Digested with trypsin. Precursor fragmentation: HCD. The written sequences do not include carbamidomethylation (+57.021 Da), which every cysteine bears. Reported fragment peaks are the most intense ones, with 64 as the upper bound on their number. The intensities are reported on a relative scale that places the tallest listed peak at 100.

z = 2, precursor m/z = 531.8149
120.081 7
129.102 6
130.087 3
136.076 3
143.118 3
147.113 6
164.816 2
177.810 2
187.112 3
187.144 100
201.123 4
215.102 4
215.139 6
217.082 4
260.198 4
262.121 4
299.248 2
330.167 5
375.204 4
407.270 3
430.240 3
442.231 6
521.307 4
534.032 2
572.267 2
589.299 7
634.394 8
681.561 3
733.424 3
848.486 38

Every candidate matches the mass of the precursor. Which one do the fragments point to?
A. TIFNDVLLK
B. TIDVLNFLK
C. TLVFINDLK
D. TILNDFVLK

It is B, TIDVLNFLK. Totals of matched b and y ions: 4 for A, 8 for B, 4 for C and 4 for D.

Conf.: near certain, 99%
Ion assignments: 120.081 [immonium F]; 129.102 [y_1-H2O]; 130.087 [y_1-NH3]; 147.113 [y_1]; 187.144 [a_2]; 215.102 [int DV]; 215.139 [b_2]; 260.198 [y_2]; 262.121 [int NF]; 330.167 [b_3]; 375.204 [int LNF]; 407.270 [y_3]; 442.231 [int DVLN]; 521.307 [y_4]; 634.394 [y_5]; 848.486 [y_7]